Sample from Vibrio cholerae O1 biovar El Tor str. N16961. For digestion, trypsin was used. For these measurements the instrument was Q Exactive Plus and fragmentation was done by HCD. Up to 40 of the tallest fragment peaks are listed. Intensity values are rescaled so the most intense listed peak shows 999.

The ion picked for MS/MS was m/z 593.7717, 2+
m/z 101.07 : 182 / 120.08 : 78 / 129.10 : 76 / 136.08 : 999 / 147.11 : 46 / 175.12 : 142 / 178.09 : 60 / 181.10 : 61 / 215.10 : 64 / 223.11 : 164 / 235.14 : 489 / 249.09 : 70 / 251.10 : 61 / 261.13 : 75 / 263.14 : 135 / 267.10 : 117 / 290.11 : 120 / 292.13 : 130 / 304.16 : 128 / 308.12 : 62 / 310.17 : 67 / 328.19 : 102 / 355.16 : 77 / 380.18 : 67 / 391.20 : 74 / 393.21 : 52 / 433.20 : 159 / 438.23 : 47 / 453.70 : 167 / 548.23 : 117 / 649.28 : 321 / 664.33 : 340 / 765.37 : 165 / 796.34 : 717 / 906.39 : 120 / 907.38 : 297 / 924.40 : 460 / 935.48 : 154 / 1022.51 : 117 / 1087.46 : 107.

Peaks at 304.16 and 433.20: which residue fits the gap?
Observed difference: 129.04. Matching residue: glutamate (E). Residue mass: 129.04.

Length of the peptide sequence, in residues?
9 residues long.

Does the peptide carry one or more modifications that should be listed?
None.

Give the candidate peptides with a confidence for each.
VYQFTDEER (very high)

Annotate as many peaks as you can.
- y(1)+, 175.12
- y(2)+, 304.16
- y(3)+, 433.20
- y(4)+, 548.23
- y(5)+, 649.28
- y(6)+, 796.34
- y(7)+, 924.40
- y(8)+, 1087.46
- b(2)+, 263.14
- b(3)+, 391.20
- y(7)-H2O+, 906.39
- y(7)-NH3+, 907.38
- y(7)-H2O++, 453.70
- a(2)+, 235.14
- int YQ, 292.13
- immonium Q, 101.07
- immonium F, 120.08
- immonium Y, 136.08

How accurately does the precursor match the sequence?
Theoretical m/z = 593.7724, thus error = -1.2 ppm.

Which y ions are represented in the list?
y1, y2, y3, y4, y5, y6, y7 and y8.

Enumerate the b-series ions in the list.
b2 and b3.